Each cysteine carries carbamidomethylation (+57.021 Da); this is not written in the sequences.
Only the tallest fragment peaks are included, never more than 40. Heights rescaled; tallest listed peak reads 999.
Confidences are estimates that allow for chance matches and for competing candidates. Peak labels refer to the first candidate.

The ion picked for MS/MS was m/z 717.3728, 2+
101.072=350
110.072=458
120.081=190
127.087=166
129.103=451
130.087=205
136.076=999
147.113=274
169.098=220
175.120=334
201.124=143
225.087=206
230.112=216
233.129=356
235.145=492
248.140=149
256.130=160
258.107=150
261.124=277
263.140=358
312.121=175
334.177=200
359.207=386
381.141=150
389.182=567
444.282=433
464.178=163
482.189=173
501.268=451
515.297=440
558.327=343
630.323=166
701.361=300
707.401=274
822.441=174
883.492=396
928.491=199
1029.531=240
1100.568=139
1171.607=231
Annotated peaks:
- 136.076: Imm-Y
- 175.120: y1
- 235.145: a2
- 263.140: b2
- 334.177: b3
- 359.207: y3
- 515.297: y5
- 630.323: y6
- 701.361: y7
- 928.491: y9
- 1029.531: y10
- 1100.568: y11
- 1171.607: y12
Best candidate: VYAATNLADGVPSR
Probability correct: 0.99
Mods: none
Elemental formula: C62H100N18O21
Error: +0.0 ppm
Backbone bonds with an ion: 9 of 13
Stretches of unproven order: V1-Y2, N6-L7, G10-V11, P12-S13

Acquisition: enzyme=trypsin. Peptides were fragmented with HCD and the spectra were recorded on Q Exactive HF.